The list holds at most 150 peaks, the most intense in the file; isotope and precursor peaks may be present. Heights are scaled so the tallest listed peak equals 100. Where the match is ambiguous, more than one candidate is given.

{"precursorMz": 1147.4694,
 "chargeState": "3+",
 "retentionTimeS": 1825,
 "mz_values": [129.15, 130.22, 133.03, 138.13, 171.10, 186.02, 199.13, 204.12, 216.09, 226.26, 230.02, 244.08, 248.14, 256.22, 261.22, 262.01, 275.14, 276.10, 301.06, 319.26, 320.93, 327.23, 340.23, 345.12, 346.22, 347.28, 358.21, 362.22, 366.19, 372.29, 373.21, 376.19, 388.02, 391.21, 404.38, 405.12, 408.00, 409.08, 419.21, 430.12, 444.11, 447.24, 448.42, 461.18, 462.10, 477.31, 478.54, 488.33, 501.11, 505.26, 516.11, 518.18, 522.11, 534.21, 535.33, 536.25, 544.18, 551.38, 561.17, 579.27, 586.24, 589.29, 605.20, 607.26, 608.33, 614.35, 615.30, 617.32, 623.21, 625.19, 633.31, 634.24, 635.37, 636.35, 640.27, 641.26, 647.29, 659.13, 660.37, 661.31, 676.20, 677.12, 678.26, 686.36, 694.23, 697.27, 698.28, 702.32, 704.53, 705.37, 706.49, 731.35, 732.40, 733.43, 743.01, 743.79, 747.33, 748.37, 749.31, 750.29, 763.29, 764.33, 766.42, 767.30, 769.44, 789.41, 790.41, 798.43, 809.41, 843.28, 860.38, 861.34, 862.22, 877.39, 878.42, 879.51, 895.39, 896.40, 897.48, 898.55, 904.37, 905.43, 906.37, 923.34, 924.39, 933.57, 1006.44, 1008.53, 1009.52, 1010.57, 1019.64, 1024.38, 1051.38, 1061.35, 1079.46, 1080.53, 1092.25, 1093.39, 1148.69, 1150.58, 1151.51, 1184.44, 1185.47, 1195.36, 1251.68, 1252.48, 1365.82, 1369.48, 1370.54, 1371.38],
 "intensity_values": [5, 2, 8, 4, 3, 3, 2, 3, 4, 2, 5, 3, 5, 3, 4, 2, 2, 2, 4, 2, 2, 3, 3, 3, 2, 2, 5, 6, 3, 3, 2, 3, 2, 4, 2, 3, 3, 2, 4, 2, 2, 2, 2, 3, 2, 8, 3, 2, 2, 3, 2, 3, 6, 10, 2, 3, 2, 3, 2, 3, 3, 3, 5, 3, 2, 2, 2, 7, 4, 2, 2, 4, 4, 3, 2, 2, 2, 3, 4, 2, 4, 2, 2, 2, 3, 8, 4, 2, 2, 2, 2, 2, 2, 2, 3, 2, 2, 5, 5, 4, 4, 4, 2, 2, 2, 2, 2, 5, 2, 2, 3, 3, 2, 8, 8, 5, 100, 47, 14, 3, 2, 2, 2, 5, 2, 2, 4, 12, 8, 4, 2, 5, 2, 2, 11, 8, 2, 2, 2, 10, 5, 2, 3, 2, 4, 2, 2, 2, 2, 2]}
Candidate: TKDC[+57.0215]EEC[+57.0215]TC[+57.0215]GQDAISC[+57.0215]C[+57.0215]NTAAIPTGYDTNK
Match confidence: very high
Modified residues: carbamidomethylation on C4, carbamidomethylation on C7, carbamidomethylation on C9, carbamidomethylation on C16 and carbamidomethylation on C17
Calculated monoisotopic mass: 3439.3731 Da
Intensity explained: 42%
Observed mass: 3439.386 Da
Interpreted peaks:
m/z 261.22: y2
m/z 362.22: y3
m/z 505.26: b4
m/z 634.24: b5
m/z 640.27: y5
m/z 697.27: y6
m/z 698.28: y6 iso1
m/z 763.29: b6
m/z 798.43: y7
m/z 877.39: y8-H2O
m/z 895.39: y8
m/z 896.40: y8 iso1
m/z 923.34: b7
m/z 924.39: b7 iso1
m/z 1008.53: y9
m/z 1009.52: y9 iso1
m/z 1024.38: b8
m/z 1079.46: y10
m/z 1080.53: y10 iso1
m/z 1150.58: y11
m/z 1151.51: y11 iso1
m/z 1184.44: b9
m/z 1251.68: y12
m/z 1369.48: b11
m/z 1370.54: b11 iso1

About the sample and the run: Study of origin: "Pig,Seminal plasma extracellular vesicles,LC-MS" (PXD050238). The sample derives from Sus scrofa domesticus. Sample conditions: strain: Yorkshire; material: seminal plasma extracellular vesicles; extract: ultracentrifugation-isolated vesicles, urea lysis, FASP trypsin digest. The enzyme used for digestion was trypsin. How were the spectra acquired? On Orbitrap Fusion, using HCD. Fragment tolerance: 0.5 m/z.